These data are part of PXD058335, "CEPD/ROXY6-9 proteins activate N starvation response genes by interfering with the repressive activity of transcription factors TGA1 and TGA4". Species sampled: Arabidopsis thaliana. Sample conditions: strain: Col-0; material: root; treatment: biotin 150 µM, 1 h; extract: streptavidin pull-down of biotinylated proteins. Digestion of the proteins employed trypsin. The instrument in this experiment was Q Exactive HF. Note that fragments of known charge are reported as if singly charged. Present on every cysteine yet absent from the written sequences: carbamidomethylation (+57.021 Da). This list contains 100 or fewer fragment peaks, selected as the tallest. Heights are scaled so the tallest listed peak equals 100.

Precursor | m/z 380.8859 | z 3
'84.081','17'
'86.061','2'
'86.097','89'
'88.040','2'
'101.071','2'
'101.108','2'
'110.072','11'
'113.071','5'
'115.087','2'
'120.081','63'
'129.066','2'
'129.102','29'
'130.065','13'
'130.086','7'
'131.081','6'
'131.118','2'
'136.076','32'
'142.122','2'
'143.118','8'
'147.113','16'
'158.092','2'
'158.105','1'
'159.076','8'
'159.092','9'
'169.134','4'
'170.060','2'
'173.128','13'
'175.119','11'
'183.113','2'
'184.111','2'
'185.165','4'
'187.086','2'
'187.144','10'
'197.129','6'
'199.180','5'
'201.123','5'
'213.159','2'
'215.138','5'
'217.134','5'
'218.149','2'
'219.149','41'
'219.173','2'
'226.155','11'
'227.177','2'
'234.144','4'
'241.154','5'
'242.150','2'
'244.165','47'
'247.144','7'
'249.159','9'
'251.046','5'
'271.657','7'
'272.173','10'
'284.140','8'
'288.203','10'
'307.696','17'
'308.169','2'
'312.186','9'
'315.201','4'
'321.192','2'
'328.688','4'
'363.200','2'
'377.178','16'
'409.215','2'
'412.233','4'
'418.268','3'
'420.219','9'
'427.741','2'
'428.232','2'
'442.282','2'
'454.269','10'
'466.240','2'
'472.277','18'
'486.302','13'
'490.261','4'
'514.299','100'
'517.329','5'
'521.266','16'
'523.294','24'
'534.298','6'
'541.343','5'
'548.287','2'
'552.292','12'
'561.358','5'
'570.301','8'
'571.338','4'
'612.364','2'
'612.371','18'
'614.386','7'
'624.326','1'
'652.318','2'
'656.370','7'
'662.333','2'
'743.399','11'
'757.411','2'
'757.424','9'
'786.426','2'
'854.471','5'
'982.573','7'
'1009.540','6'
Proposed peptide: GTKPWVS[Formyl]LPK
Confidence: 90%
Chemical formula: C54H85N13O14; Theoretical neutral mass: 1139.6339 Da; Bond coverage: 7 of 9; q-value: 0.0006; Precursor neutral mass: 1139.636 Da
Fragment matches:
mz,ion
147.113,y1
244.165,y2
472.277,y4
757.424,y6
854.471,y7
427.741,y7^2+
982.573,y8
159.076,b2
570.301,b5
129.102,y1-H2O
130.086,y1-NH3
226.155,y2-H2O
454.269,y4-H2O
552.292,b5-H2O
131.081,a2
412.233,int(KPW)
84.081,imm K-NH3
86.097,imm L/I
101.108,imm K
159.092,imm W